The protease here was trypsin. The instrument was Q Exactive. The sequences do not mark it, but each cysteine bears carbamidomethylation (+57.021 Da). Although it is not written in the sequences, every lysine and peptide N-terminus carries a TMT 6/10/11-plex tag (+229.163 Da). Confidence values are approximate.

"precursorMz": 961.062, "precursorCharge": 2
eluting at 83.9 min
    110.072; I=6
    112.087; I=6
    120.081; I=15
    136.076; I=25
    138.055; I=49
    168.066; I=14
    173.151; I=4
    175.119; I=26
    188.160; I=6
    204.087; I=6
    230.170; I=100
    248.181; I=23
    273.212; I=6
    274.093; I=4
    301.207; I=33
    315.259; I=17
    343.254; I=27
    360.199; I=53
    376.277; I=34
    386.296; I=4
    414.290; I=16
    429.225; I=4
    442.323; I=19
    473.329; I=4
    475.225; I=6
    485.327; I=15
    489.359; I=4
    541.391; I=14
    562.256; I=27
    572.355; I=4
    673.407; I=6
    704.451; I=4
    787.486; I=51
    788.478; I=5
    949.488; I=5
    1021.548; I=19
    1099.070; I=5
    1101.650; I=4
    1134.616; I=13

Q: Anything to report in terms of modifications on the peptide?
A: No.

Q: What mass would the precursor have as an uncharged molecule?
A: 1920.109 Da, where the mass equals 2 times (m/z − 1.00728).

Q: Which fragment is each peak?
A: 376.28 = y1 +K, 489.36 = y2 +L, 787.49 = y5 +PNS, 1101.65 = y8 +SNI, 301.21 = b1 +A, 414.29 = b2 +I, 485.33 = b3 +A, 572.36 = b4 +S, 673.41 = b5 +T, 1021.55 = b8 +FSN, 273.21 = a1, 386.30 = a2, 120.08 = immonium F, 230.17 = intact tag

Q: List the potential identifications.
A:
  AIASTFSNIPNSLK [0.99]

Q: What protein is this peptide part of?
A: Apolipoprotein C-I (APOC1, P0DM82), residues 29 to 42; the same sequence is also encoded elsewhere (other genes: 1).

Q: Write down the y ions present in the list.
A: y1, y2, y5 and y8.

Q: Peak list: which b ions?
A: b1, b2, b3, b4, b5 and b8.

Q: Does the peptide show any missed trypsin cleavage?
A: Missed sites: 0.